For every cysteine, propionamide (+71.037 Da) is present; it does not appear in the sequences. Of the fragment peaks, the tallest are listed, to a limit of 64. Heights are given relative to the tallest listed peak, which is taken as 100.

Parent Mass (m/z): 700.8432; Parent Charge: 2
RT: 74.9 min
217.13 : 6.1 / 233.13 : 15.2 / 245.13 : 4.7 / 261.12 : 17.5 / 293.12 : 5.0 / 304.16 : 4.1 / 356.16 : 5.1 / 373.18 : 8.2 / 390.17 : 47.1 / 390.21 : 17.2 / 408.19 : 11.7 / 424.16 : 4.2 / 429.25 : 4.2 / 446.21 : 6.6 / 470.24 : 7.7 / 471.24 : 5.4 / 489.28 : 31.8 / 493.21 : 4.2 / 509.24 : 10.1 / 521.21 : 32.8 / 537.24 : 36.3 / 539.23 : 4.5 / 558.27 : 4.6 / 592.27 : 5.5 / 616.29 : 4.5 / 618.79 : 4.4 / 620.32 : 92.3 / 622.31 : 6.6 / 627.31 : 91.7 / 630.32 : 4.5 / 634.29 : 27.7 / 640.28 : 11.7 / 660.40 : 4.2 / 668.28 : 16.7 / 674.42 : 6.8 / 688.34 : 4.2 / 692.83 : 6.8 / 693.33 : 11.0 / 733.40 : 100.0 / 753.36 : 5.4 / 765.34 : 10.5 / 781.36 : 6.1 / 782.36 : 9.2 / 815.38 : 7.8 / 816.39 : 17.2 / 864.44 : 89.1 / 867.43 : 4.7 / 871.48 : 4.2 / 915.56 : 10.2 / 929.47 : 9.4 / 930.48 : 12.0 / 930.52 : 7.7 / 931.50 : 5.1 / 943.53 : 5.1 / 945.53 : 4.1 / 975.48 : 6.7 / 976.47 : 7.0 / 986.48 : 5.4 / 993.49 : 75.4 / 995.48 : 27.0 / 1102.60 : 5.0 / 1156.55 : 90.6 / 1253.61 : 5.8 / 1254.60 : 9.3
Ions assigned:
y3 +TNR 390.21
y4 +V 489.28
y5 +M 620.32
y6 +L 733.40
y7 +M 864.44
y8 +E 993.49
y9 +Y 1156.55
y10 +P 1253.61
y10(2+) 627.31
b2 +FP 245.13
b3 +Y 408.19
b4 +E 537.24
b5 +M 668.28
b6 +L 781.36
y3-NH3 373.18
y8-H2O 975.48
y8-NH3 976.47
y10-NH3(2+) 618.79
a2 217.13
a4 509.24
a5 640.28
a6 753.36
internal PY-CO 233.13
internal PY 261.12
internal YE 293.12
internal PYEM 521.21
internal PYEML 634.29
internal PYEMLM 765.34
Sequences that fit:
- FPYEMLMVTNR 99%
Molecular formula: C63H97N15O17S2
Calculated mass: 1399.6628 Da
Mass error: +6.4 ppm
Cleavages seen: 8 of 10
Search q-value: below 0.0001
From protein: Actin-binding LIM protein 1 (ABLIM1, O14639)
Position in protein: 716-726
Organism: Homo sapiens
Neutral mass: 1399.672 Da
Termini: one end was not made by the enzyme

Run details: Biological source: Homo sapiens. Sample conditions: material: cerebral cortex; clinical group: Alzheimer disease; extract: sarkosyl-insoluble fraction. Protein digestion was performed with trypsin. Spectra were acquired on timsTOF Pro.